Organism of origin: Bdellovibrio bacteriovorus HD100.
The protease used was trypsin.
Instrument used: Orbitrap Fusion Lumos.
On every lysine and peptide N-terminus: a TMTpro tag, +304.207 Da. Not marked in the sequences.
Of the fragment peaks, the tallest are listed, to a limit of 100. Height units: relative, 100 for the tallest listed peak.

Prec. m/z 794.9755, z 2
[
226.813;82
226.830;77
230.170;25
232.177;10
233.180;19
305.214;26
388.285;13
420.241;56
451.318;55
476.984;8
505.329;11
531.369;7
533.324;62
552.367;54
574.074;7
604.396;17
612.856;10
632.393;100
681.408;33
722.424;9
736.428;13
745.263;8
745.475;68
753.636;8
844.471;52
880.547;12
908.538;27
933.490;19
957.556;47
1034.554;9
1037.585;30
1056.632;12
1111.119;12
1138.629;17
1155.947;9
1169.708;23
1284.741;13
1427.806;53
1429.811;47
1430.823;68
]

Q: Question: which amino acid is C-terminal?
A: It is lysine (K).

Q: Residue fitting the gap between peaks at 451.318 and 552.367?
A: The gap is 101.049, which matches threonine (T), residue mass 101.048.

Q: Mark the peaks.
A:
b3	632.39
b4	745.48
b2	533.32
b1	420.24
y1	451.32
y2	552.37
y4	844.47
y5	957.56
y3	681.41
b6	1037.59
b5	908.54
whole tag	305.21
y7	1169.71
a3	604.40
b7	1138.63
y6	1056.63
a5	880.55
a2	505.33

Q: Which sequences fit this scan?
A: DLVLYETK
Conf.: firm
Not ruled out: nothing close

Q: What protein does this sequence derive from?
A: Uncharacterized protein (Bd2922, Q6MJ61), residues 36 to 43.